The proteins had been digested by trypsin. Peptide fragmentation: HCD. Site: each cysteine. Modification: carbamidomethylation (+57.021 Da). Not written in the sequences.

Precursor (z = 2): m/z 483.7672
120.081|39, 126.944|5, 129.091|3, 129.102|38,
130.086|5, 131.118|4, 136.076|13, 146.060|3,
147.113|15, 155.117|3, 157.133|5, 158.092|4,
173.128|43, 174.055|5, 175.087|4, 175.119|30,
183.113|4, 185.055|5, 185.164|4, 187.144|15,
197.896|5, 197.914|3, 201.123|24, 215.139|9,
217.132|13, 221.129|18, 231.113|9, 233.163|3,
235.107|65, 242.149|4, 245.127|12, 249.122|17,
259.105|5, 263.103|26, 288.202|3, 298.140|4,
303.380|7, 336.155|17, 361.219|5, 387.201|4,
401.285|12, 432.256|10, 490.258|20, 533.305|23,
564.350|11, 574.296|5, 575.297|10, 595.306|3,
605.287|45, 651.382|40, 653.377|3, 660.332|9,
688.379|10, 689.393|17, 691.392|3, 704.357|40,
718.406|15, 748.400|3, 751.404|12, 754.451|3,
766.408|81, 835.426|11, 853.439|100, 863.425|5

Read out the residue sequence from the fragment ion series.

Precursor record: m/z 483.7672 | charge 2+ | neutral mass 965.520 Da.

y ions in order from the C-terminus, measured from water plus a proton (19.018):
y1 175.119: +156.101 = R
y2 288.202: +113.083 = L/I
y3 401.285: +113.083 = L/I
y4 564.350: +163.065 = Y
y5 651.382: +87.032 = S
y6 766.408: +115.026 = D
y7 853.439: +87.031 = S
Gap from the last y ion to MH+: 113.09 = L/I

The match is the peptide LSDSYLLR. Its calculated mass is 965.518 Da. The steps do not tell L from I, so the letters chosen there are not shown by the ladders.

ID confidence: 0.99
Ion assignments:
y1 175.119
y2 288.202
y3 401.285
y4 564.350
y5 651.382
y6 766.408
y7 853.439
b2 201.123
y1-NH3 158.092
y6-H2O 748.400
y7-H2O 835.426
b2-H2O 183.113
b3-H2O 298.140
a2 173.128
immonium Y 136.076